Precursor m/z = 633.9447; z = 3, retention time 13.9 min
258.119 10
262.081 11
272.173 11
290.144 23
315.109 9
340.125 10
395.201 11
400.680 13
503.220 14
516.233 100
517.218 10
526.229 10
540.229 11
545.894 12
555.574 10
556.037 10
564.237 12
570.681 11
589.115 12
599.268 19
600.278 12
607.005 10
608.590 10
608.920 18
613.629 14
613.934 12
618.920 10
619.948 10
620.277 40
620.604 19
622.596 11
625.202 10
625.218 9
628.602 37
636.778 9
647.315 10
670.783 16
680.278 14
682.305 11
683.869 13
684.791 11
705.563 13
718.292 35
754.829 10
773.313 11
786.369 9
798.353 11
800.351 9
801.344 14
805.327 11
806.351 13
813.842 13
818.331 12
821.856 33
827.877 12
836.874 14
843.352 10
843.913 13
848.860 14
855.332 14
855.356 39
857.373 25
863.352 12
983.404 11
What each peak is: 516.233 y4 | 855.356 y7 | 718.292 y6 | 821.856 y13++ | 857.373 y14++ | 290.144 y2 | 599.268 y10++ | 670.783 y11-NH3++ | 848.860 y14-NH3++ | 503.220 internal C[+57.0215]TLQ | 863.352 b14++ | 540.229 y9-NH3++ | 983.404 y8 | 526.229 b4-NH3 | 258.119 b2
Hits:
1) WANK[+43.0058]C[+57.0215]TLQHSDPEDR (prob. 90%)
Intensity explained: 38%
Bonds covered: 9 of 14
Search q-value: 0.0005
Order not shown by the fragments: N3-C5, T6-L7, S10-D11, P12-E13

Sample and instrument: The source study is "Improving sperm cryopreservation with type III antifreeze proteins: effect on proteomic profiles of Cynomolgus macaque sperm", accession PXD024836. Conditions of this sample: organism: Macaca fascicularis; material: sperm. Digest: trypsin. Run on timsTOF Pro.